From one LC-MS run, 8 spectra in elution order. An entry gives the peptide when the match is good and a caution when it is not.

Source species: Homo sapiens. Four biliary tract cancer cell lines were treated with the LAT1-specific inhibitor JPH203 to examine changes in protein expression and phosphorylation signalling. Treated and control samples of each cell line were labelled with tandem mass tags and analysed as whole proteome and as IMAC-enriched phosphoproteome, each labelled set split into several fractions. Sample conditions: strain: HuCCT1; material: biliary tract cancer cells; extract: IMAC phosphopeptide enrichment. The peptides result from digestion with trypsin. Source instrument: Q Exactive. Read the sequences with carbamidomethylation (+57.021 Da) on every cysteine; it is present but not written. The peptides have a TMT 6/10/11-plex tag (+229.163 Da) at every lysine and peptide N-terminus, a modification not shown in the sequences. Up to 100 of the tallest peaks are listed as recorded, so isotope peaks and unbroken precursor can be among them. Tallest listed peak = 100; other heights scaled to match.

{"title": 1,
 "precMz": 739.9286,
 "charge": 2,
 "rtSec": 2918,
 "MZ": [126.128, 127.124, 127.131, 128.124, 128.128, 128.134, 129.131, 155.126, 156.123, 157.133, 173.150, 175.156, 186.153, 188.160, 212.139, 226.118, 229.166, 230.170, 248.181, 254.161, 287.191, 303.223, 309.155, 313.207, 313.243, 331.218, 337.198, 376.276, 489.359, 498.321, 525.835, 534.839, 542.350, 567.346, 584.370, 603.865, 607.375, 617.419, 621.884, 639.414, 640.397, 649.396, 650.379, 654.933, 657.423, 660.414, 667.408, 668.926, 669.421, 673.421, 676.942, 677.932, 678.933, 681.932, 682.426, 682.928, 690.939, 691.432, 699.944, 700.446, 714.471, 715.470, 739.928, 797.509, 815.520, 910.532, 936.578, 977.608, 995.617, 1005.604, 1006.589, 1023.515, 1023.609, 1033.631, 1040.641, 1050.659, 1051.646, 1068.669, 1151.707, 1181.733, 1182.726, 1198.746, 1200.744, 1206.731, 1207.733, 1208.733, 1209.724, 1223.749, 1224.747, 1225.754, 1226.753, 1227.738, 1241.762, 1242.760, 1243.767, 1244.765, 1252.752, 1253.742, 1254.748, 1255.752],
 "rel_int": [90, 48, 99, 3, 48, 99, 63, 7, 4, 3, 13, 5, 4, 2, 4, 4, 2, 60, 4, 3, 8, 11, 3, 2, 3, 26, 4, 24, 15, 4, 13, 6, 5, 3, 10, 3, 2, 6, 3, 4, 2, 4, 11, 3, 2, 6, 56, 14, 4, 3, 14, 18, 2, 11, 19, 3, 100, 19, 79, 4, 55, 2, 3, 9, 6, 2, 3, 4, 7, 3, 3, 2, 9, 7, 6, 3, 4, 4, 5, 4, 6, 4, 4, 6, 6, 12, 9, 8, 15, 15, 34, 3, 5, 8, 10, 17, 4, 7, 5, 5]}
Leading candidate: TPRT[Phospho]PQLK
Estimated confidence: very likely
Chemical formula: C57[13C]8H114N15[15N]2O19P
Calculated monoisotopic mass: 1477.8424 Da
Explained intensity: 60%
Bond coverage: 6 of 7
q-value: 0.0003
From protein: La-related protein 1 (LARP1, Q6PKG0)
Fragment ions:
- 690.939: precursor-H3PO4(2+)
- 127.131: tag reporter
- 128.134: tag reporter
- 126.128: tag reporter
- 129.131: tag reporter
- 230.170: whole tag
- 667.408: b4-H3PO4
- 714.471: y4
- 128.128: tag reporter
- 127.124: tag reporter
- 331.218: b1
- 376.276: y1
- 489.359: y2
- 525.835: y7-H3PO4(2+)
- 303.223: a1
- 584.370: b3
- 797.509: y5-H3PO4
- 617.419: y3
- 1050.659: y7-H3PO4
- 739.928: precursor(2+)
- 1005.604: b7-H3PO4
- 567.346: b3-NH3
- 128.124: tag reporter
- 715.470: y4 isotope

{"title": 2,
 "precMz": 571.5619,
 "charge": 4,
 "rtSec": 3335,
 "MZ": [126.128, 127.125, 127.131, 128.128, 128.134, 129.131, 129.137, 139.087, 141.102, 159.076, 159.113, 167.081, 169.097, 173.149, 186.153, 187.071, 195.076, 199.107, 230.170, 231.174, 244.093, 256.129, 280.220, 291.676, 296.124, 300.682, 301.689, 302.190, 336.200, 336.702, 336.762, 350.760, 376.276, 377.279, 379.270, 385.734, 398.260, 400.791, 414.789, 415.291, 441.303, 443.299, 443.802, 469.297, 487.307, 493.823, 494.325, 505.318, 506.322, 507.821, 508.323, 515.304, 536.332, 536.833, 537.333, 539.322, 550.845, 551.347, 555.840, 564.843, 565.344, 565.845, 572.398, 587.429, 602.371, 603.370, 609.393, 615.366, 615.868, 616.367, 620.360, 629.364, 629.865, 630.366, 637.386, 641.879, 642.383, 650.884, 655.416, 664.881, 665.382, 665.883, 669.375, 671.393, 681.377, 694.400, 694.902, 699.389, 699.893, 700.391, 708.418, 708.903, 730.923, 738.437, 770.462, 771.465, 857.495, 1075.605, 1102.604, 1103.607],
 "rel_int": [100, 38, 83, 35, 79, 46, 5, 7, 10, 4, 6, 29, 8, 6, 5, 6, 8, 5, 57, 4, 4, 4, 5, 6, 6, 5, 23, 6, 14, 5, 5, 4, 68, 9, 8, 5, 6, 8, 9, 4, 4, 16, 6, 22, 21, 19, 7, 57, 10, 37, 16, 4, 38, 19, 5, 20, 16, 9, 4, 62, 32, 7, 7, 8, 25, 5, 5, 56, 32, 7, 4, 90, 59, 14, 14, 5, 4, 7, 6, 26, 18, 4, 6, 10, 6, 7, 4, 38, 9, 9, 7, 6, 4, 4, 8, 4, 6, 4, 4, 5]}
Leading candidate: KLGAGEGGEASVS[Phospho]PEK
Estimated confidence: near certain
Chemical formula: C87[13C]12H167N21[15N]3O34P
Calculated monoisotopic mass: 2282.2128 Da
Explained intensity: 75%
Bond coverage: 13 of 15
From protein: Treacle protein (TCOF1, Q13428)
Fragment ions:
- 126.128: tag reporter
- 629.364: b9(2+)
- 127.131: tag reporter
- 128.134: tag reporter
- 376.276: y1
- 564.843: b8(2+)
- 629.865: b9(2+) isotope
- 505.318: y2
- 230.170: whole tag
- 129.131: tag reporter
- 127.125: tag reporter
- 536.332: b7(2+)
- 699.389: b11-H2O(2+)
- 507.821: b6(2+)
- 128.128: tag reporter
- 565.344: b8(2+) isotope
- 664.881: b10(2+)
- 602.371: y3
- 301.689: y3(2+)
- 487.307: y2-H2O
- 536.833: b7(2+) isotope
- 665.382: b10(2+) isotope
- 508.323: b6(2+) isotope
- 443.299: b5(2+)
- 336.200: y4-H3PO4(2+)
- 630.366: b9(2+) 2nd isotope
- 506.322: y2 isotope
- 671.393: y4-H3PO4
- 414.789: b4(2+)
- 377.279: y1 isotope
- 699.893: b11-H2O(2+) isotope
- 700.391: b11-H2O(2+) 2nd isotope
- 379.270: b3(2+)
- 770.462: y5-H3PO4
- 587.429: b1
- 565.845: b8(2+) 2nd isotope
- 187.071: int GE
- 302.190: y3(2+) isotope
- 857.495: y6-H3PO4
- 443.802: b5(2+) isotope
- 603.370: y3 isotope
- 336.702: y4-H3PO4(2+) isotope
- 129.137: tag reporter
- 537.333: b7(2+) 2nd isotope
- 385.734: y5-H3PO4(2+)
- 665.883: b10(2+) 2nd isotope
- 771.465: y5-H3PO4 isotope
- 159.076: int AS
- 555.840: b8-H2O(2+)
- 231.174: whole tag isotope
- 620.360: b9-H2O(2+)
- 415.291: b4(2+) isotope
- 244.093: int GEG
- 350.760: b2(2+)

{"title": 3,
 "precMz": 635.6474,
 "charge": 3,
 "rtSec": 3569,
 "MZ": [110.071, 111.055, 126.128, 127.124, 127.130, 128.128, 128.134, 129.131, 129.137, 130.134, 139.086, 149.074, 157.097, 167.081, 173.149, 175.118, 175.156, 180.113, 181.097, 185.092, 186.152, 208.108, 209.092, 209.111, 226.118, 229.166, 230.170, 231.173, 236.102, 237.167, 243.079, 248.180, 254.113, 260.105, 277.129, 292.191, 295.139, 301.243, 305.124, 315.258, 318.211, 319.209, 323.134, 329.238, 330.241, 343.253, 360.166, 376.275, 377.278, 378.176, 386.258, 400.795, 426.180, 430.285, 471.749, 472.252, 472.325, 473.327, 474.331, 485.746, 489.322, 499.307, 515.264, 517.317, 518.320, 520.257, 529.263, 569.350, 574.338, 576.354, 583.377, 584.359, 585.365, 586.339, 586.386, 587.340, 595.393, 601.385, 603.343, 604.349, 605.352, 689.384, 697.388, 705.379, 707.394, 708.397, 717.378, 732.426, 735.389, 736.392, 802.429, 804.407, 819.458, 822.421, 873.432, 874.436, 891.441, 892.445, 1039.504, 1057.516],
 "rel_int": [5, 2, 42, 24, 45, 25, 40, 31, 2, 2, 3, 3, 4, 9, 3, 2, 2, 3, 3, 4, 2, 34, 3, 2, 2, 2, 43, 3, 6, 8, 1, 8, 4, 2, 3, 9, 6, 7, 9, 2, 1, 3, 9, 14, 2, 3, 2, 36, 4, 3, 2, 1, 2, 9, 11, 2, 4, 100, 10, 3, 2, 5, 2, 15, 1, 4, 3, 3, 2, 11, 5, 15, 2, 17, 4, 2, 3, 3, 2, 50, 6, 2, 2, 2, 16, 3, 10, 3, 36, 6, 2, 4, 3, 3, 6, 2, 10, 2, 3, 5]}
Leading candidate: VTSSMSS[Phospho]PSMQPK
Estimated confidence: near certain
Chemical formula: C71[13C]8H136N17[15N]2O28PS2
Calculated monoisotopic mass: 1903.9190 Da
Explained intensity: 77%
Bond coverage: 11 of 12
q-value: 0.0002
From protein: Liprin-alpha-1 (PPFIA1, Q13136)
Fragment ions:
- 473.327: y2
- 604.349: b4
- 127.130: tag reporter
- 230.170: whole tag
- 126.128: tag reporter
- 128.134: tag reporter
- 735.389: b5
- 376.275: y1
- 129.131: tag reporter
- 128.128: tag reporter
- 127.124: tag reporter
- 586.339: b4-H2O
- 707.394: a5
- 517.317: b3
- 584.359: y3-NH3
- 329.238: b1
- 576.354: a4
- 474.331: y2 isotope
- 891.441: b7-H3PO4
- 717.378: b5-H2O
- 167.081: int PS-H2O
- 430.285: b2
- 237.167: y2(2+)
- 301.243: a1
- 736.392: b5 isotope
- 605.352: b4 isotope
- 583.377: y3-H2O
- 499.307: b3-H2O
- 157.097: int PS-CO
- 377.278: y1 isotope
- 804.407: b6-H2O
- 185.092: int PS
- 601.385: y3
- 819.458: y5
- 822.421: b6
- 231.173: whole tag isotope
- 732.426: y4
- 708.397: a5 isotope
- 226.118: int QP
- 585.365: y3-NH3 isotope
- 892.445: b7-H3PO4 isotope
- 489.322: a3
- 802.429: y5-NH3
- 260.105: int MQ
- 129.137: tag reporter
- 587.340: b4-H2O isotope
- 330.241: b1 isotope
- 130.134: tag reporter
- 518.320: b3 isotope

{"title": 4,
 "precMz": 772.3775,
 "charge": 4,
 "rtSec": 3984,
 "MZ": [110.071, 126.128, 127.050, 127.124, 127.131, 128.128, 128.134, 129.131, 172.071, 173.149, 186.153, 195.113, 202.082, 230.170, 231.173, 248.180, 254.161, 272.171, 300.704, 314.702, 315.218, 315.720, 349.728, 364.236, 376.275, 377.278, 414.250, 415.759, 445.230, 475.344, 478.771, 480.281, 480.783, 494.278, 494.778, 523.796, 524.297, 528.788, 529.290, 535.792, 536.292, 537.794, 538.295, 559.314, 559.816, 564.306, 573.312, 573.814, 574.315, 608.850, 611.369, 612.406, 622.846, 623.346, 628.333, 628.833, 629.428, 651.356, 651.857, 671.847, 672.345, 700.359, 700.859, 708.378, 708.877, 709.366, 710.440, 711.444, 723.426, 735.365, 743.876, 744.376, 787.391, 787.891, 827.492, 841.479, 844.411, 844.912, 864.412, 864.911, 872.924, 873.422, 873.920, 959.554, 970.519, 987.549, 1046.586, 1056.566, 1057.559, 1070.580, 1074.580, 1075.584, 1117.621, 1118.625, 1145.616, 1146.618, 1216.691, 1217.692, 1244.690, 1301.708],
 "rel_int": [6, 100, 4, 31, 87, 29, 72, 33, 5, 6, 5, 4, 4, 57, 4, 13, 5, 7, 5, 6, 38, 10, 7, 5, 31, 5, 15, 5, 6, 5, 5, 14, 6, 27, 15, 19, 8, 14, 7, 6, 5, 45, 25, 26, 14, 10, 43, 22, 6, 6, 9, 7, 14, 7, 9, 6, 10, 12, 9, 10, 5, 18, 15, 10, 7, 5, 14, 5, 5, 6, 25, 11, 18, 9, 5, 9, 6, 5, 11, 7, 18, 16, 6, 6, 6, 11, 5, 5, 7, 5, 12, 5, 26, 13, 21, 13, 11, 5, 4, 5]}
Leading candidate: LREVMESAVGNSSGSGQNEES[Phospho]PRK
Estimated confidence: near certain
Chemical formula: C117[13C]8H211N36[15N]2O48PS
Calculated monoisotopic mass: 3085.4905 Da
Explained intensity: 87%
Bond coverage: 10 of 23
From protein: F-box only protein 28 (FBXO28, Q9NVF7)
Fragment ions:
- 126.128: tag reporter
- 127.131: tag reporter
- 128.134: tag reporter
- 230.170: whole tag
- 537.794: b7(2+)
- 573.312: b8(2+)
- 315.218: y3(2+)
- 129.131: tag reporter
- 376.275: y1
- 127.124: tag reporter
- 128.128: tag reporter
- 494.278: b6(2+)
- 1117.621: a8
- 743.876: y12-H3PO4(2+)
- 538.295: b7(2+) isotope
- 573.814: b8(2+) isotope
- 1145.616: b8
- 872.924: y15-H3PO4(2+)
- 700.359: y11-H3PO4(2+)
- 787.391: y13-H3PO4(2+)
- 873.422: y15-H3PO4(2+) isotope
- 700.859: y11-H3PO4(2+) isotope
- 414.250: y5-H3PO4(2+)
- 494.778: b6(2+) isotope
- 528.788: b7-H2O(2+)
- 622.846: b9(2+)
- 710.440: b4-NH3
- 1146.618: b8 isotope
- 1118.625: a8 isotope
- 651.356: b10(2+)
- 1074.580: b7
- 987.549: b6
- 1216.691: a9
- 744.376: y12-H3PO4(2+) isotope
- 564.306: b8-H2O(2+)
- 629.428: y3
- 315.720: y3(2+) isotope
- 671.847: y10-H3PO4(2+)
- 708.378: b11(2+)
- 787.891: y13-H3PO4(2+) isotope
- 651.857: b10(2+) isotope
- 628.333: y9-H3PO4(2+)
- 611.369: b3-NH3
- 841.479: b5-NH3
- 349.728: y4-H3PO4(2+)
- 529.290: b7-H2O(2+) isotope
- 708.877: b11(2+) isotope
- 623.346: b9(2+) isotope
- 612.406: y3-NH3
- 1057.559: b7-NH3
- 574.315: b8(2+) 2nd isotope
- 535.792: y7-H3PO4(2+)
- 314.702: b3(2+)
- 873.920: y15-H3PO4(2+) 2nd isotope
- 959.554: a6
- 628.833: y9-H3PO4(2+) isotope
- 970.519: b6-NH3
- 844.411: y14-H3PO4(2+)
- 1075.584: b7 isotope
- 254.161: int PR
- 364.236: b4(2+)
- 377.278: y1 isotope
- 1056.566: b7-H2O
- 844.912: y14-H3PO4(2+) isotope
- 1217.692: a9 isotope
- 536.292: y7-H3PO4(2+) isotope
- 172.071: int GN
- 1046.586: a7
- 827.492: y5-H3PO4
- 672.345: y10-H3PO4(2+) isotope
- 478.771: y6-H3PO4(2+)
- 1301.708: b10
- 1070.580: y7-H3PO4
- 711.444: b4-NH3 isotope
- 1244.690: b9
- 231.173: whole tag isotope
- 202.082: int NS

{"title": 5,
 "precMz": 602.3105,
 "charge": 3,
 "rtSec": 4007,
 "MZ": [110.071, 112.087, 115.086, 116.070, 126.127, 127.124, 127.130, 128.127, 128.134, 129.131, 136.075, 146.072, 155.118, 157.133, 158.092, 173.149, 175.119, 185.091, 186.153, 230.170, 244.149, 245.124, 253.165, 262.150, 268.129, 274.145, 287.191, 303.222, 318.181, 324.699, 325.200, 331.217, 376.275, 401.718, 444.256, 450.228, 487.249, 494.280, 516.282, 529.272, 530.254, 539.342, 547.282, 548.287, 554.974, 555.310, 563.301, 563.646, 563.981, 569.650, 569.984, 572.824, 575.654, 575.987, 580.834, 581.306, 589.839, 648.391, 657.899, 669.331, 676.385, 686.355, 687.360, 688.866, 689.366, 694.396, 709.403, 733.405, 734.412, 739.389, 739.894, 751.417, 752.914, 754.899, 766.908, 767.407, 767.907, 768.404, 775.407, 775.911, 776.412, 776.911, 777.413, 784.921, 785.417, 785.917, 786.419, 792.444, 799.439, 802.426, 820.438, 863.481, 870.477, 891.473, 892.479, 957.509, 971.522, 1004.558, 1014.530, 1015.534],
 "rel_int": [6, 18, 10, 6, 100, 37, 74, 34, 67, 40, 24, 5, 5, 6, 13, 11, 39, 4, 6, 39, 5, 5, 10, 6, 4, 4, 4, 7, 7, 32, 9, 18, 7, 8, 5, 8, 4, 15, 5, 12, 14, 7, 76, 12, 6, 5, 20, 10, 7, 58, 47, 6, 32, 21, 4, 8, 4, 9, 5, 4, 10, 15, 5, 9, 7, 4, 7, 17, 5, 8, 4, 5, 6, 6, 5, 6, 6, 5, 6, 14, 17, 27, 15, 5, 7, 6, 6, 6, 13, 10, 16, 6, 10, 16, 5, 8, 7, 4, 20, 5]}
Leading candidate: TYS[Phospho]LGSALRPSTSR
Estimated confidence: near certain
Chemical formula: C71[13C]4H127N21[15N]O27P
Calculated monoisotopic mass: 1803.9083 Da
Explained intensity: 68%
Bond coverage: 9 of 13
From protein: Vimentin (VIM, P08670)
Fragment ions:
- 126.127: tag reporter
- 547.282: y5
- 127.130: tag reporter
- 128.134: tag reporter
- 569.650: precursor-H3PO4(3+)
- 569.984: precursor-H3PO4(3+) isotope
- 129.131: tag reporter
- 230.170: whole tag
- 175.119: y1
- 127.124: tag reporter
- 128.127: tag reporter
- 136.075: imm Y
- 1014.530: y10-NH3
- 563.301: b3-H3PO4
- 112.087: imm R-NH3
- 331.217: b1
- 733.405: b5-H3PO4
- 820.438: b6-H3PO4
- 891.473: b7-H3PO4
- 686.355: y6-NH3
- 494.280: b2
- 530.254: y5-NH3
- 799.439: y7-NH3
- 158.092: y1-NH3
- 529.272: y5-H2O
- 548.287: y5 isotope
- 870.477: y8-NH3
- 676.385: b4-H3PO4
- 688.866: y13-H3PO4(2+)
- 957.509: y9-NH3
- 450.228: y4
- 689.366: y13-H3PO4(2+) isotope
- 303.222: a1
- 262.150: y2
- 572.824: y11(2+)
- 892.479: b7-H3PO4 isotope
- 1015.534: y10-NH3 isotope
- 245.124: y2-NH3
- 444.256: y8(2+)
- 516.282: y10(2+)
- 734.412: b5-H3PO4 isotope
- 687.360: y6-NH3 isotope
- 185.091: int PS
- 1004.558: b8-H3PO4
- 274.145: y5(2+)
- 580.834: b9-H3PO4(2+)

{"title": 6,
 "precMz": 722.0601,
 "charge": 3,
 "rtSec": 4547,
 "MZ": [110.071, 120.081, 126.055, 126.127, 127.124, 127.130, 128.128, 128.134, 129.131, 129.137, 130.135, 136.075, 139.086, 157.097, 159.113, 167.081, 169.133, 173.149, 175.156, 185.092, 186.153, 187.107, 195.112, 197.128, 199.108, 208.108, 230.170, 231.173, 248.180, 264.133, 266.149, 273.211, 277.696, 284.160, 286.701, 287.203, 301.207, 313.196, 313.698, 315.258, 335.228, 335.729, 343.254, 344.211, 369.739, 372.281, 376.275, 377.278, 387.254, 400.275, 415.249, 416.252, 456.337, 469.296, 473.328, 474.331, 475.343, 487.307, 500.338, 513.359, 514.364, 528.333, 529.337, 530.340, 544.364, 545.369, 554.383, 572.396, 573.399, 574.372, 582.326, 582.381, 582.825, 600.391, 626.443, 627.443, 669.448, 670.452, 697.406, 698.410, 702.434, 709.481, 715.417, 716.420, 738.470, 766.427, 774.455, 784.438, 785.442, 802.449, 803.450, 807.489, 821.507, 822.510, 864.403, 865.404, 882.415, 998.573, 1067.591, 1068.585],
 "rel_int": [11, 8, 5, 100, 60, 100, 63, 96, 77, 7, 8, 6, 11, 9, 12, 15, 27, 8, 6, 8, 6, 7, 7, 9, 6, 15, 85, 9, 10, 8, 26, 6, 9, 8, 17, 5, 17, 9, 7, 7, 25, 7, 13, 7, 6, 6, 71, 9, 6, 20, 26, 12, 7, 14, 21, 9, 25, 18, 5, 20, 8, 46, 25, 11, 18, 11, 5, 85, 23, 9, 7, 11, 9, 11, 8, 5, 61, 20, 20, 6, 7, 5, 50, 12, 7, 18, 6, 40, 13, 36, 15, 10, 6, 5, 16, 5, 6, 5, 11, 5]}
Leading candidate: AVSLDS[Phospho]PVSVGSSPPVK
Estimated confidence: toss-up
Also possible: AVSLDSPVS[Phospho]VGSSPPVK - long shot; AVSLDSPVSVGSS[Phospho]PPVK - long shot; AVSLDSPVSVGS[Phospho]SPPVK - long shot
Localization is not certain.
From protein: Nuclear receptor coactivator 3 (NCOA3, Q9Y6Q9)
Fragment ions (first sequence):
- 127.130: tag reporter
- 126.127: tag reporter
- 128.134: tag reporter
- 230.170: whole tag
- 572.396: y3
- 129.131: tag reporter
- 376.275: y1
- 128.128: tag reporter
- 669.448: y4
- 127.124: tag reporter
- 715.417: b5
- 784.438: b6-H3PO4
- 169.133: int PV-CO
- 266.149: int PVS-H2O
- 475.343: y2
- 335.228: y4(2+)
- 573.399: y3 isotope
- 697.406: b5-H2O
- 670.452: y4 isotope
- 400.275: b2
- 487.307: b3
- 301.207: b1
- 286.701: y3(2+)
- 864.403: b6-H2O
- 167.081: int SP-H2O
- 469.296: b3-H2O
- 785.442: b6-H3PO4 isotope
- 716.420: b5 isotope
- 159.113: int VS-CO
- 582.381: b4-H2O
- 600.391: b4
- 1067.591: b9-H3PO4
- 231.173: whole tag isotope
- 197.128: int PV
- 157.097: int VG
- 377.278: y1 isotope
- 130.135: tag reporter
- 185.092: int SP
- 284.160: int PVS
- 335.729: y4(2+) isotope
- 738.470: y5-H2O
- 129.137: tag reporter
- 187.107: int VS
- 195.112: int PP
- 273.211: a1
- 369.739: y5-H2O(2+)
- 372.281: a2
- 882.415: b6
- 698.410: b5-H2O isotope
- 287.203: y3(2+) isotope
- 865.404: b6-H2O isotope
- 1068.585: b9-H3PO4 isotope
- 554.383: y3-H2O

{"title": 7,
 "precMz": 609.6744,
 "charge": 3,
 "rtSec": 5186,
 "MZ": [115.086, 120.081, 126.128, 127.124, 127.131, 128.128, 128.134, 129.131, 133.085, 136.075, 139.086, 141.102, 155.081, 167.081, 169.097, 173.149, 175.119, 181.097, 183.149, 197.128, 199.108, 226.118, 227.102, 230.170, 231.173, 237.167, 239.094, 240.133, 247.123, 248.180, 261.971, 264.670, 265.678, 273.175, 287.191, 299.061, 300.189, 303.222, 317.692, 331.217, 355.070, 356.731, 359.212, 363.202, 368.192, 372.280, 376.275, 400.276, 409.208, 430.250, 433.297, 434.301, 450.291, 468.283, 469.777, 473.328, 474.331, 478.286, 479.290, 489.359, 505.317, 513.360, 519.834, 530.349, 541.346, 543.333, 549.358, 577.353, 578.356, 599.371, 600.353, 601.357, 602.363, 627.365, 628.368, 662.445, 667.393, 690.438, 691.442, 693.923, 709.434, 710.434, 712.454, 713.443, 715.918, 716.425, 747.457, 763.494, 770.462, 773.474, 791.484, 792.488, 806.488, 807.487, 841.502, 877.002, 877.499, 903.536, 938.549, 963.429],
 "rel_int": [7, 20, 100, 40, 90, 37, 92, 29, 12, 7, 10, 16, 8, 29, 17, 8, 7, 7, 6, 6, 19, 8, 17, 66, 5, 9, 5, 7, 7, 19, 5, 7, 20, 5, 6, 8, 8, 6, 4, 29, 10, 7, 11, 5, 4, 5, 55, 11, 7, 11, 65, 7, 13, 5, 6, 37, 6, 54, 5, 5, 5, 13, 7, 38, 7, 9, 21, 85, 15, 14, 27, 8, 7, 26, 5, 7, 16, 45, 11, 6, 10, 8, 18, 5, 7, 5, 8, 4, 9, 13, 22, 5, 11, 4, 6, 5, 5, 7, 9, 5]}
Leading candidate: TFVLTPELS[Phospho]PGK
Estimated confidence: near certain
Chemical formula: C76[13C]8H138N15[15N]2O25P
Calculated monoisotopic mass: 1825.9996 Da
Explained intensity: 67%
Bond coverage: 8 of 11
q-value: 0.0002
From protein: Mdm2-binding protein (MTBP, Q96DY7)
Fragment ions:
- 126.128: tag reporter
- 128.134: tag reporter
- 127.131: tag reporter
- 577.353: b3
- 230.170: whole tag
- 433.297: y2
- 376.275: y1
- 478.286: b2
- 690.438: b4
- 127.124: tag reporter
- 530.349: y3
- 128.128: tag reporter
- 129.131: tag reporter
- 331.217: b1
- 791.484: b5
- 549.358: a3
- 265.678: y3(2+)
- 120.081: imm F
- 199.108: int TP
- 712.454: y5-H3PO4
- 227.102: int PE
- 578.356: b3 isotope
- 599.371: y4-H3PO4
- 773.474: b5-H2O
- 450.291: a2
- 691.442: b4 isotope
- 938.549: y7-H3PO4
- 155.081: int PG
- 300.189: y4-H3PO4(2+)
- 662.445: a4
- 356.731: y5-H3PO4(2+)
- 181.097: int TP-H2O
- 434.301: y2 isotope
- 469.777: y7-H3PO4(2+)
- 841.502: y6-H3PO4
- 303.222: a1
- 479.290: b2 isotope
- 231.173: whole tag isotope
- 792.488: b5 isotope
- 763.494: a5

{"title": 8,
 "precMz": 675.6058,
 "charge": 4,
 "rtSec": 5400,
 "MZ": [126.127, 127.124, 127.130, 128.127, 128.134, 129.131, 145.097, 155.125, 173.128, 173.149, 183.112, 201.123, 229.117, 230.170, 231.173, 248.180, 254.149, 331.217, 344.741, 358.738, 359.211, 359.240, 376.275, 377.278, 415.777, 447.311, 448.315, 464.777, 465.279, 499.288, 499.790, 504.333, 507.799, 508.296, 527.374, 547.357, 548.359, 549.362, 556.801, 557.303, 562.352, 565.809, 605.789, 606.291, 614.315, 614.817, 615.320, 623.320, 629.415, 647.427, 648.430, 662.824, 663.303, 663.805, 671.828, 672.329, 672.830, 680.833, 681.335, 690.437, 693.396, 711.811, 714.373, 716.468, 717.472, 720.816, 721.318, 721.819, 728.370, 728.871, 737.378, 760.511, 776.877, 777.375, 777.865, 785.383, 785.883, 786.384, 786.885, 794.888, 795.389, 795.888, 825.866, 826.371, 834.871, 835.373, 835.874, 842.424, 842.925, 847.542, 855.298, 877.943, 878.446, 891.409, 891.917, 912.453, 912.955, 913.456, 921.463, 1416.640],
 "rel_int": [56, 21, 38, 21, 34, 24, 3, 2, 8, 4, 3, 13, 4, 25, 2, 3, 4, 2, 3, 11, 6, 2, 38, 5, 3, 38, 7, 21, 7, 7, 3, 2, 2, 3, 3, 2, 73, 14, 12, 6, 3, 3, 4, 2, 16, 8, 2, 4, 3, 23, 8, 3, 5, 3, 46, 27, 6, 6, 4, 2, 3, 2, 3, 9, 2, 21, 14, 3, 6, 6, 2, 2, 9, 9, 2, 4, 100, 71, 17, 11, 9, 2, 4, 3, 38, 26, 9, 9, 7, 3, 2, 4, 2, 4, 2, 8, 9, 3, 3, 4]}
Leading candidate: EKPDS[Phospho]DDDLDIASLVTAK
Estimated confidence: near certain
Chemical formula: C105[13C]12H195N23[15N]3O43P
Calculated monoisotopic mass: 2698.3923 Da
Explained intensity: 88%
Bond coverage: 14 of 17
From protein: Leucine zipper protein 1 (LUZP1, Q86V48)
Fragment ions:
- 785.883: b10-H3PO4(2+)
- 548.359: y3
- 786.384: b10-H3PO4(2+) isotope
- 126.127: tag reporter
- 671.828: b8-H3PO4(2+)
- 447.311: y2
- 834.871: b10(2+)
- 127.130: tag reporter
- 376.275: y1
- 128.134: tag reporter
- 672.329: b8-H3PO4(2+) isotope
- 835.373: b10(2+) isotope
- 230.170: whole tag
- 129.131: tag reporter
- 647.427: y4
- 464.777: b4(2+)
- 127.124: tag reporter
- 128.127: tag reporter
- 720.816: b8(2+)
- 786.885: b10-H3PO4(2+) 2nd isotope
- 614.315: b7-H3PO4(2+)
- 549.362: y3 isotope
- 721.318: b8(2+) isotope
- 201.123: int SL
- 556.801: b6-H3PO4(2+)
- 358.738: b2(2+)
- 716.468: b2
- 835.874: b10(2+) 2nd isotope
- 842.424: b11-H3PO4(2+)
- 173.128: int SL-CO
- 614.817: b7-H3PO4(2+) isotope
- 648.430: y4 isotope
- 465.279: b4(2+) isotope
- 842.925: b11-H3PO4(2+) isotope
- 448.315: y2 isotope
- 499.288: b5-H3PO4(2+)
- 728.370: b9-H3PO4(2+)
- 728.871: b9-H3PO4(2+) isotope
- 557.303: b6-H3PO4(2+) isotope
- 672.830: b8-H3PO4(2+) 2nd isotope
- 359.211: b1
- 663.303: b7(2+)
- 377.278: y1 isotope
- 605.789: b6(2+)
- 229.117: int DL
- 877.943: b12-H3PO4(2+)
- 825.866: b10-H2O(2+)
- 891.409: b11(2+)
- 499.790: b5-H3PO4(2+) isotope
- 663.805: b7(2+) isotope
- 183.112: int SL-H2O
- 847.542: y6
- 721.819: b8(2+) 2nd isotope
- 921.463: b13-H3PO4(2+)
- 826.371: b10-H2O(2+) isotope
- 629.415: y4-H2O
- 760.511: y5
- 891.917: b11(2+) isotope
- 878.446: b12-H3PO4(2+) isotope
- 331.217: a1
- 711.811: b8-H2O(2+)
- 717.472: b2 isotope
- 615.320: b7-H3PO4(2+) 2nd isotope
- 359.240: b2(2+) isotope
- 606.291: b6(2+) isotope
- 231.173: whole tag isotope